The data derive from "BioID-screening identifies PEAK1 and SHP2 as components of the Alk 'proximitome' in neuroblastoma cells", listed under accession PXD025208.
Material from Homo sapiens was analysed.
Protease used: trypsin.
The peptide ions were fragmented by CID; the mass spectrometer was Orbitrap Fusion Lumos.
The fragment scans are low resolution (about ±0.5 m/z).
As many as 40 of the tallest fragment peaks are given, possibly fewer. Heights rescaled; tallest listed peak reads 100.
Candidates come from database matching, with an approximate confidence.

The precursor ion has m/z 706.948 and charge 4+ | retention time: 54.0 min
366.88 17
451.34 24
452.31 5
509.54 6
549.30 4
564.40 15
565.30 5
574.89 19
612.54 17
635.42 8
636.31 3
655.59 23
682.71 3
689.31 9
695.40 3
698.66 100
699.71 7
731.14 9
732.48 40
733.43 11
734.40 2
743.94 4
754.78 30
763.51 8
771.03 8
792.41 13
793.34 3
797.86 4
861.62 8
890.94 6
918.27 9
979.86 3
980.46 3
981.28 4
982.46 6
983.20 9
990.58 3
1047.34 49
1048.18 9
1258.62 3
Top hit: (tmtpro)-K(tmtpro)K(tmtpro)VEQPVIEEPALK(tmtpro)
Certainty: very high, 99%
Modified residues: a TMTpro tag on the N-terminus, a TMTpro tag on K1, a TMTpro tag on K2 and a TMTpro tag on K14 | Backbone bonds with an ion: 8 of 13 | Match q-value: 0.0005 | Protein match: Lysine-rich nucleolar protein 1 (KNOP1, Q1ED39) | Location: 274-287 | Precursor neutral mass: 2823.763 Da | Residues whose order the peaks leave open: K1-Q5, P6-V7
Assignments:
366.88,y4++
451.34,y1
452.31,y1 M+1
564.40,y2
565.30,y2 M+1
574.89,b7+++
612.54,b8+++
635.42,y3
636.31,y3 M+1
655.59,b9+++
698.66,b10+++
731.14,b11+++
732.48,y4
733.43,y4 M+1
754.78,b12+++
763.51,b5++
792.41,b13+++
918.27,b8++
990.58,y6
1047.34,b10++